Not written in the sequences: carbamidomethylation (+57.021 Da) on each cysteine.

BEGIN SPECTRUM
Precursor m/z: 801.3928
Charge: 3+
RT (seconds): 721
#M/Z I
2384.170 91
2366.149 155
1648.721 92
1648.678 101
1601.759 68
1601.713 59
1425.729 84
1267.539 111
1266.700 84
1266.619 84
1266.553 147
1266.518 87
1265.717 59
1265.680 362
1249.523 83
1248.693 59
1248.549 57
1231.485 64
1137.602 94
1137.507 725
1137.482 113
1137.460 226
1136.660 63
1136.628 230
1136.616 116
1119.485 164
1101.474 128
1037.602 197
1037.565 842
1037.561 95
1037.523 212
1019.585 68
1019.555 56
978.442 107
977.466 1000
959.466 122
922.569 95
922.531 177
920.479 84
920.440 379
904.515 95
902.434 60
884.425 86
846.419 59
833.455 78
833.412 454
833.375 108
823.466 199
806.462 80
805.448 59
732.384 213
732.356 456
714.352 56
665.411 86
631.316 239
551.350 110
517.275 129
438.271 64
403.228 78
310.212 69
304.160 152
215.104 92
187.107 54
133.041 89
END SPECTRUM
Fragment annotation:
* 133.041 = C(cam) immonium
* 187.107 = int VD-CO
* 215.104 = int VD
* 304.160 = y(2)
* 310.212 = int PLV
* 403.228 = y(3)
* 438.271 = int PLVQ
* 517.275 = y(4)
* 551.350 = b(5)
* 631.316 = y(5)
* 665.411 = b(6)
* 714.352 = y(6)-H2O
* 732.356 = y(6)
* 805.448 = b(8)-H2O
* 823.466 = b(8)
* 833.412 = y(7)
* 902.434 = y(8)-H2O
* 904.515 = b(9)-H2O
* 920.440 = y(8)
* 922.531 = b(9)
* 959.466 = y(9)-H2O
* 977.466 = y(9)
* 1019.555 = b(10)-H2O
* 1037.561 = b(10)
* 1119.485 = y(10)-H2O
* 1136.628 = b(11)
* 1137.507 = y(10)
* 1248.549 = y(11)-H2O
* 1249.523 = y(11)-NH3
* 1265.680 = b(12)
* 1266.553 = y(11)
* 1425.729 = b(13)
Best candidate: IPLVQNGTVDVECGSTTNNVER (high)
Modifications: only the fixed ones | Calculated monoisotopic mass: 2401.1544 Da | Precursor error: +0.9 ppm | Matched intensity: 60% | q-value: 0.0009 | Precursor neutral mass: 2401.157 Da

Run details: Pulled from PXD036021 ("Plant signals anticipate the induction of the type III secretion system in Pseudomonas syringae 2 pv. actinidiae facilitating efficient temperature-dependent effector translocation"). The sample was obtained from Pseudomonas syringae. The digestion used trypsin. Acquisition instrument: TripleTOF 5600.